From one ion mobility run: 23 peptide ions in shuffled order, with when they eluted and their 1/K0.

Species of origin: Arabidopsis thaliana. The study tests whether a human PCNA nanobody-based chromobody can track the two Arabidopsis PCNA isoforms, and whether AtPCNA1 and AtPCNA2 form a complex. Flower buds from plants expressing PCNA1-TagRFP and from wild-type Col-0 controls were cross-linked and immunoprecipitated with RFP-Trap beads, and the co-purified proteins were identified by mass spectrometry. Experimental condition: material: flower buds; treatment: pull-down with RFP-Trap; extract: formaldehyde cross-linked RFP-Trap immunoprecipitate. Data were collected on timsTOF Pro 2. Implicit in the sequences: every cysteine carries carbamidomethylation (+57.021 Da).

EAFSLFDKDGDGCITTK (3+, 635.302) RT 47.6 min; 1/K0 = 0.858
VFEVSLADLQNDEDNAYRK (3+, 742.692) RT 56.3 min; 1/K0 = 0.900
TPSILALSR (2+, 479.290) RT 44.1 min; 1/K0 = 0.836
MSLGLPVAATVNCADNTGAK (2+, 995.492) RT 57.2 min; 1/K0 = 1.185
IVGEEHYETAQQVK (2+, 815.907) RT 14.8 min; 1/K0 = 1.070
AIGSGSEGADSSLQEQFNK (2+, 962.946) RT 28.4 min; 1/K0 = 1.123
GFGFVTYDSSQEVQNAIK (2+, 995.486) RT 58.3 min; 1/K0 = 1.193
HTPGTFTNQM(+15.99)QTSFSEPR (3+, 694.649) RT 22.1 min; 1/K0 = 0.904
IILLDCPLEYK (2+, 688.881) RT 63.5 min; 1/K0 = 1.022
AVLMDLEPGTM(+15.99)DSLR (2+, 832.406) RT 53.7 min; 1/K0 = 1.068
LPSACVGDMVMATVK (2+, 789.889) RT 59.2 min; 1/K0 = 1.065
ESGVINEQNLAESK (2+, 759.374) RT 22.6 min; 1/K0 = 1.010
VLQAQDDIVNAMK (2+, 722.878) RT 42.6 min; 1/K0 = 1.011
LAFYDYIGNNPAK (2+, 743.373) RT 53.3 min; 1/K0 = 1.019
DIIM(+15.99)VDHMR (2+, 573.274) RT 28.2 min; 1/K0 = 0.901
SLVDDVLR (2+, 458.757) RT 47.7 min; 1/K0 = 0.847
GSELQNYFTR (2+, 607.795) RT 37.8 min; 1/K0 = 0.910
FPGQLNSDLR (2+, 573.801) RT 33.2 min; 1/K0 = 0.911
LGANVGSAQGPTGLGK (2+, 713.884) RT 24.0 min; 1/K0 = 0.962
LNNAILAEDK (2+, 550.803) RT 24.3 min; 1/K0 = 0.871
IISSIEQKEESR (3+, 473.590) RT 15.0 min; 1/K0 = 0.804
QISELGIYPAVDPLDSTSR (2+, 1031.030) RT 66.6 min; 1/K0 = 1.181
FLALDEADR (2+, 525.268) RT 36.7 min; 1/K0 = 0.860